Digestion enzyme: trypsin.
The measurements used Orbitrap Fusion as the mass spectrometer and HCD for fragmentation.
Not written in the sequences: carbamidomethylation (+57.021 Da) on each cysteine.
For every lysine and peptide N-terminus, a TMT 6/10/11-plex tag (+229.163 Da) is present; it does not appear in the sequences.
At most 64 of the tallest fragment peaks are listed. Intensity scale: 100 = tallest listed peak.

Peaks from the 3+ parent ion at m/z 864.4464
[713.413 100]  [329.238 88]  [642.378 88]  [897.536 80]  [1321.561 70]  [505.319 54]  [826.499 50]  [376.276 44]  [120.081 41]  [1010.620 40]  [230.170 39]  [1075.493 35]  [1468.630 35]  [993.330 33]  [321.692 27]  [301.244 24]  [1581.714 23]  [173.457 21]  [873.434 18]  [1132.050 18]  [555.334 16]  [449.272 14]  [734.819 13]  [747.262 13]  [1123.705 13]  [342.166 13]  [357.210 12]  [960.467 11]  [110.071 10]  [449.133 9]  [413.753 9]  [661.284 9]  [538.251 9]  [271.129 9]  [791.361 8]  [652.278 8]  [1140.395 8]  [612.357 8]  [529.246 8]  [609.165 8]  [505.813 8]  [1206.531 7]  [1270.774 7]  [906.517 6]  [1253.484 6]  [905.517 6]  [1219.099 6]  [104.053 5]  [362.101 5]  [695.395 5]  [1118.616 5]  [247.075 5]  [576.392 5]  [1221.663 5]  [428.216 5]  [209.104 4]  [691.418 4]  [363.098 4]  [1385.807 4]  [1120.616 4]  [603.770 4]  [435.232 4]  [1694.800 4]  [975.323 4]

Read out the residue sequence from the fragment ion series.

The precursor has m/z 864.4464 and charge 3+, which gives a neutral mass of 2590.317 Da.

y series, read from the C-terminus, beginning at water plus a proton (19.018):
y1 376.276: +357.258 = K(+229.16)
y2 505.319: +129.043 = E
y3 642.378: +137.059 = H
y5 826.499: +184.121 = maybe A + L/I; order not shown
y6 897.536: +71.037 = A
y7 1010.620: +113.084 = L/I
y8 1123.705: +113.085 = L/I
y9 1270.774: +147.069 = F
y10 1385.807: +115.033 = D
How far from the last y ion to MH+? 1205.52 = a gap of unknown composition

b series, read from the N-terminus, beginning at a proton (1.007):
b1 329.238: +328.231 = V with the terminal +229.16
b3 555.334: +226.096 = maybe E + P; order not shown
b4 612.357: +57.023 = G
b6 873.434: +261.077 = maybe C(+57.02) + T, or M(+15.99) + N; order not shown
b7 960.467: +87.033 = S
b8 1075.493: +115.026 = D
b9 1206.531: +131.038 = M
b10 1321.561: +115.030 = D
b11 1468.630: +147.069 = F
b12 1581.714: +113.084 = L/I
b13 1694.800: +113.086 = L/I

Together the steps give V<226.096>G<261.077>SDMDFLLA<184.121>HEK, with each open stretch written as its mass. L = Leu or Ile.

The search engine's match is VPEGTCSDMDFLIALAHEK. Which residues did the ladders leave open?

226.096: PE, 226.095 by calculation
261.077: TC[Carbamidomethyl], 261.078 by calculation
184.121: LA, 184.121 by calculation
Whole peptide: calculated 2590.318 Da, measured 2590.317.

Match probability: 0.99
Marked peaks: 329.238 -> b1, 642.378 -> y3, 897.536 -> y6, 1321.561 -> b10, 505.319 -> y2, 826.499 -> y5, 376.276 -> y1, 120.081 -> imm F, 1010.620 -> y7, 230.170 -> cleaved tag, 1075.493 -> b8, 1468.630 -> b11, 321.692 -> y3^2+, 301.244 -> a1, 1581.714 -> b12, 873.434 -> b6, 1132.050 -> y18^2+, 555.334 -> b3, 449.272 -> y6^2+, 1123.705 -> y8, 357.210 -> y4^2+, 960.467 -> b7, 110.071 -> imm H, 449.133 -> internal-SDMD, 413.753 -> y5^2+, 612.357 -> b4, 505.813 -> y7^2+, 1206.531 -> b9, 1270.774 -> y9, 104.053 -> imm M, 362.101 -> internal-DMD, 695.395 -> b5-H2O, 247.075 -> internal-DM, 209.104 -> internal-AH, 363.098 -> internal-CSD, 1385.807 -> y10, 1694.800 -> b13